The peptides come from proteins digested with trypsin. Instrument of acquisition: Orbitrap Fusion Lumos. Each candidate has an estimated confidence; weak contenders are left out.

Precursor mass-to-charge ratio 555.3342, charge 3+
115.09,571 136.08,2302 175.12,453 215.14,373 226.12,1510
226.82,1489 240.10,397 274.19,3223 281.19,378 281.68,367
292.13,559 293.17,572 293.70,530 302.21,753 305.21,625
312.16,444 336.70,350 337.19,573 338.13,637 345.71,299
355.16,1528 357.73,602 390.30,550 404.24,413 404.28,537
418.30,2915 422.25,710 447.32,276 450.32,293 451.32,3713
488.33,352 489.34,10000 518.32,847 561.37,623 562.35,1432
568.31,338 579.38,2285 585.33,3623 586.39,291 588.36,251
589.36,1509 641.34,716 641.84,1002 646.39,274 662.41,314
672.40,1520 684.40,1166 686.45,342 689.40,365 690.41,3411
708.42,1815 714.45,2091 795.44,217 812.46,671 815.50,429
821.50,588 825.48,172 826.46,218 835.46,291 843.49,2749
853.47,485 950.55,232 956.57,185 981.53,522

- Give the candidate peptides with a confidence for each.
  (+304.21)-LAPQELEQK(+304.21) [99%]

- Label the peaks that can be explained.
  y1: 451.32
y2: 579.38
y3: 708.42
y4: 821.50
y5: 950.55
b1: 418.30
b2: 489.34
b3: 586.39
b4: 714.45
b5: 843.49
b6: 956.57
y2-H2O: 561.37
y2-NH3: 562.35
y2-NH3(2+): 281.68
y3-H2O: 690.41
y3-H2O(2+): 345.71
b5-H2O: 825.48
b5-NH3: 826.46
a1: 390.30
a4: 686.45
a5: 815.50
internal PQ: 226.12
internal PQE: 355.16
intact tag: 305.21

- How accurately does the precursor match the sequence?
  Computed m/z 555.3340, giving +0.4 ppm error.

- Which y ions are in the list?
  y1, y2, y3, y4 and y5.